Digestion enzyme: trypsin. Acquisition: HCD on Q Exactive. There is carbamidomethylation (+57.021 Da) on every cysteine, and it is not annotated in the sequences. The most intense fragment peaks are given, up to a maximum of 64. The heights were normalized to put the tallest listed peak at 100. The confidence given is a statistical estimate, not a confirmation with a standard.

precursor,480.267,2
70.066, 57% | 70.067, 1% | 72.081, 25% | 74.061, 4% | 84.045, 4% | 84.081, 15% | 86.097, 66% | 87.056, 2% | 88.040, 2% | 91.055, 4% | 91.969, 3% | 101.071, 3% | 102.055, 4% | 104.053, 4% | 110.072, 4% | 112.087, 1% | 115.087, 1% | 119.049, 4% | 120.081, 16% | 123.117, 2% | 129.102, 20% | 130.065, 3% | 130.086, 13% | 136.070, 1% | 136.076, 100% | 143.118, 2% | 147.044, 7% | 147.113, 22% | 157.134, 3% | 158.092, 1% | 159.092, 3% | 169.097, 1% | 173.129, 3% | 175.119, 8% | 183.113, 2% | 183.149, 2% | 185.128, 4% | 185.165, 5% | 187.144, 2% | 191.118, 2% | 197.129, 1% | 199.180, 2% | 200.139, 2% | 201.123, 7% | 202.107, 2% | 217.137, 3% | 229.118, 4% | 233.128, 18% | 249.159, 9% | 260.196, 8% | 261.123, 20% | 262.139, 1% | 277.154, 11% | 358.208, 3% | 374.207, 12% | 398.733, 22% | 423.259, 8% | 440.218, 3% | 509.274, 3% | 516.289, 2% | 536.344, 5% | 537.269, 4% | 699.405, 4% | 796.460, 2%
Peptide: YPYIYIK (confident)
Elemental formula: C50H70N8O11; Calculated mass: 958.5164 Da; Matched intensity: 73%; Bond coverage: 6 of 6; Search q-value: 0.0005; Precursor neutral mass: 958.519 Da
Matched peaks: 147.113 (y1); 260.196 (y2); 423.259 (y3); 536.344 (y4); 699.405 (y5); 796.460 (y6); 398.733 (y6++); 261.123 (b2); 537.269 (b4); 129.102 (y1-H2O); 130.086 (y1-NH3); 233.128 (a2); 509.274 (a4); 249.159 (int YI-CO); 277.154 (int YI); 374.207 (int PYI); 440.218 (int YIY); 70.066 (immonium P); 84.081 (immonium K-NH3); 86.097 (immonium L/I); 136.076 (immonium Y)